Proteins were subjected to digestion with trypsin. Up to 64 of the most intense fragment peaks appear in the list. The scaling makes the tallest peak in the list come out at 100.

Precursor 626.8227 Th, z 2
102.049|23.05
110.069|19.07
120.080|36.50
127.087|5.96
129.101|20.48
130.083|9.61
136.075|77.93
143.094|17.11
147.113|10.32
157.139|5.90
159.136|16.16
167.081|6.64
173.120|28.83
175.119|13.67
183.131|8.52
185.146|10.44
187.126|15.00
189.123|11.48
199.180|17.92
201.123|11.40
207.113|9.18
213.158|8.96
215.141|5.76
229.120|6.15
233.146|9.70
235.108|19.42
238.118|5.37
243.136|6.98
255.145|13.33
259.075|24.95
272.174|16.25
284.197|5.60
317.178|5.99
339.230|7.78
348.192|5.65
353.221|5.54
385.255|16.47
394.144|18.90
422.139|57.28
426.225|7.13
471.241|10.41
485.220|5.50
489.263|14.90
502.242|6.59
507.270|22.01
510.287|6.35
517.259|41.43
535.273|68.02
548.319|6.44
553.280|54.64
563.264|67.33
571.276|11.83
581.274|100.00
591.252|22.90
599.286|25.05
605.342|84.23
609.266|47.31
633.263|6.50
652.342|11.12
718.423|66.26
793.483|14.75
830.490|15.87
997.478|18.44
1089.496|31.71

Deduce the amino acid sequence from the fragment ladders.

The precursor's neutral mass is 1251.631 Da, given m/z 626.8227 and charge 2+.

From the C-terminus, the y series, with water plus one proton (19.018) as its origin:
y1 175.119: +156.101 = R
y2 272.174: +97.055 = P
y3 385.255: +113.081 = L/I
y4 548.319: +163.064 = Y
y5 605.342: +57.023 = G
y6 718.423: +113.081 = L/I
From the final y ion to the whole peptide (MH+): 534.22 = a stretch of undetermined residues

Starting from a proton (1.007), the b series reads from the N-terminus:
b2 259.075: +258.068 = maybe E + E
b3 422.139: +163.064 = Y

Joining the ladders at b 422.139 and y 718.423: 113.08 = L/I

Combined: [258.068 Da]YLLGYLPR. These steps give only the mass of each gap. Read L as L or I.

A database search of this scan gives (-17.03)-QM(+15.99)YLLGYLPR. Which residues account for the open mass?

258.068 Da is (-17.03)-QM(+15.99), whose residues add up to 258.067.
Peptide mass: 1251.632 Da (calculated).

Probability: 99%
Assignments: 175.119 y1; 272.174 y2; 385.255 y3; 548.319 y4; 605.342 y5; 718.423 y6; 259.075 b2; 422.139 b3; 255.145 y2-NH3; 394.144 a3; 284.197 internal-LLG; 136.075 Y immonium